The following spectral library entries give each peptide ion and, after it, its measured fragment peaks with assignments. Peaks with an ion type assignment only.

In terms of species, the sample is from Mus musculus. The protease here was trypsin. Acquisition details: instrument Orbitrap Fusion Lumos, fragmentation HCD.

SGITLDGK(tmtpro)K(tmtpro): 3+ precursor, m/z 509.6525
145.061	5	b2
254.149	6	internal-GIT-H2O
258.145	16	b3
272.160	5	internal-GIT
305.215	21	tag ion
341.182	28	b4-H2O
359.193	22	b4
442.314	10	y2^2
451.321	63	y1
470.826	67	y3^2
528.339	100	y4^2
584.881	42	y5^2
605.356	8	internal-DGK(tmtpro)
635.405	47	y6^2
ID confidence: 99%